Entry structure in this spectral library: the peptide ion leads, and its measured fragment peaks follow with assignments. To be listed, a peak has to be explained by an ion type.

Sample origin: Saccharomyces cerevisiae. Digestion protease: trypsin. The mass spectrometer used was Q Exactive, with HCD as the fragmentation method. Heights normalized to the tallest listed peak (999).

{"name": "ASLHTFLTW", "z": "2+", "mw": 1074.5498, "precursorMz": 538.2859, "mz": [86.097, 110.072, 120.081, 159.079, 159.092, 197.128, 205.097, 215.140, 288.134, 306.146, 381.226, 409.220, 492.258, 510.268, 629.343, 639.322, 657.336, 752.408, 770.421, 853.451, 871.462], "ab": [999, 275, 416, 70, 392, 59, 984, 70, 86, 516, 90, 151, 132, 234, 81, 198, 292, 111, 277, 228, 92], "ion": ["immonium L/I", "immonium H", "immonium F", "b2", "immonium W", "int(LT-H2O)", "y1", "int(LT)", "y2-H2O", "y2", "a4", "b4", "b5-H2O", "b5", "a6", "b6-H2O", "b6", "b7-H2O", "b7", "b8-H2O", "b8"]}
Match probability: 99%

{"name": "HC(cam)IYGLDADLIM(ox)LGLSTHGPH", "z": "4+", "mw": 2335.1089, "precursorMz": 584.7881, "mz": [187.072, 201.124, 229.119, 261.127, 298.098, 302.097, 310.152, 342.203, 393.171, 403.197, 411.181, 415.182, 447.210, 459.741, 501.265, 533.264, 548.262, 557.802, 574.246, 589.807, 603.269, 631.266, 635.288, 671.857, 703.863, 739.381, 744.352, 748.373, 796.893, 805.401, 859.378, 918.483, 1045.438, 1065.521, 1158.515], "ab": [153, 150, 214, 232, 264, 238, 156, 111, 113, 94, 269, 109, 143, 92, 131, 387, 116, 104, 186, 174, 108, 999, 406, 115, 208, 123, 355, 214, 185, 548, 334, 406, 279, 150, 154], "ion": ["int(DA)", "int(LS)", "int(LD)", "int(IM(ox))", "b2", "int(DAD)", "y3", "int(DLI)", "b3-H2O", "y8²⁺", "b3", "int(LDAD)", "y4", "y9²⁺", "y10-CH4SO²⁺", "y10²⁺", "y5", "y11-CH4SO²⁺", "b4", "y11²⁺", "a5", "b5", "y6", "y13-CH4SO²⁺", "y13²⁺", "y14²⁺", "b6", "y7", "y15²⁺", "y8", "b7", "y9", "b9", "y10", "b10"]}
Match probability: 99%

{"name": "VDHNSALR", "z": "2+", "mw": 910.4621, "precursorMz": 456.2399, "mz": [72.082, 86.097, 110.072, 158.092, 175.119, 187.109, 215.104, 225.099, 252.110, 253.093, 271.176, 288.203, 334.152, 340.186, 340.679, 349.191, 352.162, 359.241, 397.700, 398.195, 406.705, 446.273, 447.232, 466.204, 543.290, 560.316, 624.272, 697.375, 737.364, 812.403], "ab": [371, 195, 375, 42, 171, 77, 43, 29, 62, 104, 22, 19, 39, 26, 78, 999, 124, 41, 131, 87, 551, 221, 290, 22, 56, 523, 20, 143, 20, 48], "ion": ["immonium V", "immonium L/I", "immonium H", "y1-NH3", "y1", "a2", "b2", "int(DH-CO)", "int(HN)", "int(DH)", "y2-NH3", "y2", "b3-H2O", "y6-H2O²⁺", "y6-NH3²⁺", "y6²⁺", "b3", "y3", "y7-H2O²⁺", "y7-NH3²⁺", "y7²⁺", "y4", "p-H2O²⁺", "b4", "y5-NH3", "y5", "b6", "y6", "b7", "y7"]}
Match probability: 99%

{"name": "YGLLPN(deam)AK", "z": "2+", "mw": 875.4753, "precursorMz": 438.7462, "mz": [70.066, 84.082, 86.097, 129.103, 130.087, 136.076, 143.118, 147.113, 171.114, 193.097, 199.181, 200.140, 201.124, 213.087, 218.150, 221.092, 227.175, 284.125, 326.171, 333.178, 334.176, 397.210, 412.221, 419.268, 429.246, 430.230, 447.262, 543.314, 656.398, 713.420], "ab": [34, 65, 543, 102, 38, 999, 121, 81, 10, 88, 53, 24, 12, 25, 283, 220, 19, 58, 10, 33, 169, 18, 43, 21, 68, 470, 17, 148, 77, 215], "ion": ["immonium P", "immonium K-NH3", "immonium L/I", "y1-H2O", "y1-NH3", "immonium Y", "int(GL-CO)", "y1", "int(GL)", "a2", "int(LL-CO)", "y2-H2O", "y2-NH3", "int(PN(deam))", "y2", "b2", "int(LL)", "int(PN(deam)A)", "int(LPN(deam))", "y3", "b3", "int(LPN(deam)A)", "y4-H2O", "a4", "b4-H2O", "y4", "b4", "y5", "y6", "y7"]}
Match probability: 99%

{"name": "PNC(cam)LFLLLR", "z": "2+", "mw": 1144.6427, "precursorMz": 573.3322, "mz": [86.097, 87.056, 120.081, 175.119, 184.108, 212.103, 227.174, 288.202, 344.140, 372.133, 401.287, 485.213, 514.371, 661.440, 774.526, 934.559, 1048.594], "ab": [779, 54, 999, 185, 100, 312, 57, 116, 60, 182, 83, 88, 237, 566, 298, 505, 441], "ion": ["immonium L/I", "immonium N", "immonium F", "y1", "a2", "b2", "int(LL)", "y2", "a3", "b3", "y3", "b4", "y4", "y5", "y6", "y7", "y8"]}
Match probability: 99%